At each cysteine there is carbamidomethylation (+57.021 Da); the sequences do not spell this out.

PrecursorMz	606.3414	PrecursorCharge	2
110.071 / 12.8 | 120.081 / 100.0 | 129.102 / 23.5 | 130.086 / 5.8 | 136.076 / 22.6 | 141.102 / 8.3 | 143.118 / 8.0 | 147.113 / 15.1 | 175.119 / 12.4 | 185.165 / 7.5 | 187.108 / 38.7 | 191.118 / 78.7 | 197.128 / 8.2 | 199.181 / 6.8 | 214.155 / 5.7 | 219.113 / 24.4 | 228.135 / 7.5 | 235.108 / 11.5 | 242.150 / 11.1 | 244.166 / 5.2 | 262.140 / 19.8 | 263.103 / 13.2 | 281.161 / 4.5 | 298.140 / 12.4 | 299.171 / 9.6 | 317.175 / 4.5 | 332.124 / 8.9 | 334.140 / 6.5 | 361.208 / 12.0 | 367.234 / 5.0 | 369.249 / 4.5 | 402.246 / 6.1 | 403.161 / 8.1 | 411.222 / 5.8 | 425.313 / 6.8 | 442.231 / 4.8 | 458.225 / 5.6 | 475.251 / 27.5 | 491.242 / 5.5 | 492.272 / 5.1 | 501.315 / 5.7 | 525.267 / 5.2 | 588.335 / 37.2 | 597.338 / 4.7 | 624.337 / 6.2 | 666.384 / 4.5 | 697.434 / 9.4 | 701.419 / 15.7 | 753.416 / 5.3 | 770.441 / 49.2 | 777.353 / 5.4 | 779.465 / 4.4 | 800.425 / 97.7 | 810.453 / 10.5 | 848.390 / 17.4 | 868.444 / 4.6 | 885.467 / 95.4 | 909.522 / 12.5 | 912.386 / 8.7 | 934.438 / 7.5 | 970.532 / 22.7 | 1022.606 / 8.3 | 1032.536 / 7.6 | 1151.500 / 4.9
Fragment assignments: 175.119 [y1], 214.155 [a2], 242.150 [b2], 281.161 [b3-H2O], 299.171 [b3], 402.246 [y3], 597.338 [precursor-H2O^2], 800.425 [y7], 970.532 [y9]
Peptide call: QLGIPSVDLNR - very high, 98%
Mods: none
Elemental formula: C52H90N16O17
Monoisotopic mass: 1210.6670 Da
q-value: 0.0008
Observed mass: 1210.668 Da
Order not fixed by the main ion series: Q1-L2, P5-D8, L9-N10

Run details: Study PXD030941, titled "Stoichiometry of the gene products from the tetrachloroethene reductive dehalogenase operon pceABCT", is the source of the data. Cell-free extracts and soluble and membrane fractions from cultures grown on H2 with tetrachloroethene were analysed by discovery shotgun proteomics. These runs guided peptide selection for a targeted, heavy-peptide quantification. Enzyme: trypsin. Instrument for these spectra: Orbitrap Exploris 480.